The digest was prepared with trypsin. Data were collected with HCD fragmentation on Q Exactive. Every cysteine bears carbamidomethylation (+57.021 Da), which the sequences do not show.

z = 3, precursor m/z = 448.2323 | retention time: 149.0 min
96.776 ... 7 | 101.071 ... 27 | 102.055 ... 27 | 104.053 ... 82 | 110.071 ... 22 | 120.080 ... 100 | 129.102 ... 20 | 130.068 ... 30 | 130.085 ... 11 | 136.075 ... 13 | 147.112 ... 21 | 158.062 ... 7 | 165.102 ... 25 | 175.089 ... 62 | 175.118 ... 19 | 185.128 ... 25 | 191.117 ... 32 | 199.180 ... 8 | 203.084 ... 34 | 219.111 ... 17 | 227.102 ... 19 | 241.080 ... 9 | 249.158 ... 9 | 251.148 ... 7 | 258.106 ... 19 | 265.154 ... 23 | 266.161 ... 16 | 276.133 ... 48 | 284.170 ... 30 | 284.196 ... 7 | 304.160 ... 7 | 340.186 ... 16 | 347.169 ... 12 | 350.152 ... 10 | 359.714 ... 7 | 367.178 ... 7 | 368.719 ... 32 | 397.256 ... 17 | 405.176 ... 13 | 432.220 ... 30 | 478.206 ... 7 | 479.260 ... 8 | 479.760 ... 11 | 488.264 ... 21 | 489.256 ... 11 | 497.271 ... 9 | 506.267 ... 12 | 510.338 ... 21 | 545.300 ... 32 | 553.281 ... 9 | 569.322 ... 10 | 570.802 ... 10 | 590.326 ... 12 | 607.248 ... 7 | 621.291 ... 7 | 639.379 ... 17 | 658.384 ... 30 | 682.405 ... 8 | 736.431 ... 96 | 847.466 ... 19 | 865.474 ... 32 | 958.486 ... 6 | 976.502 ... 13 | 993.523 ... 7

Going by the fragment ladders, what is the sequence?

The precursor is at m/z 448.2323, its charge is 3+, and its neutral mass is 1341.675 Da.

y ladder, read from the C-terminal end, beginning with water plus a proton (19.018):
y1 147.112: +128.094 = K
y2 284.170: +137.058 = H
y3 397.256: +113.086 = L/I
y4 510.338: +113.082 = L/I
y5 639.379: +129.041 = E
y6 736.431: +97.052 = P
y7 865.474: +129.043 = E
y8 993.523: +128.049 = Q
Last y -> MH+ (whole peptide): 349.16 = a gap consistent with W + Y

b ladder (N-terminus first), start = proton (1.007):
b2 203.084: +202.077 = a gap consistent with A + M, or D + S, or T + T
b3 350.152: +147.068 = F
b4 478.206: +128.054 = Q
b5 607.248: +129.042 = E

Putting the steps together: [gap 202.077]FQEPELLHK. This is not a full sequence. Each L may be isoleucine.

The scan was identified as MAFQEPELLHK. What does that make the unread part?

MA accounts for the 202.077 gap (calc. 202.078).
Calculated mass 1341.675 Da; observed 1341.675 Da.

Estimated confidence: confident, 99%
Interpreted peaks: {"147.112": "y1", "284.170": "y2", "397.256": "y3", "510.338": "y4", "639.379": "y5", "736.431": "y6", "368.719": "y6 2+", "865.474": "y7", "993.523": "y8", "497.271": "y8 2+", "570.802": "y9 2+", "203.084": "b2", "350.152": "b3", "478.206": "b4", "607.248": "b5", "129.102": "y1-H2O", "130.085": "y1-NH3", "266.161": "y2-H2O", "359.714": "y6-H2O 2+", "847.466": "y7-H2O", "976.502": "y8-NH3", "488.264": "y8-H2O 2+", "175.089": "a2", "191.117": "internal-AF-CO", "219.111": "internal-AF", "227.102": "internal-EP", "251.148": "internal-LH", "258.106": "internal-QE", "276.133": "internal-FQ", "340.186": "internal-PEL", "347.169": "internal-AFQ", "405.176": "internal-FQE", "590.326": "internal-PELLH", "101.071": "immonium Q", "102.055": "immonium E", "104.053": "immonium M", "110.071": "immonium H", "120.080": "immonium F"}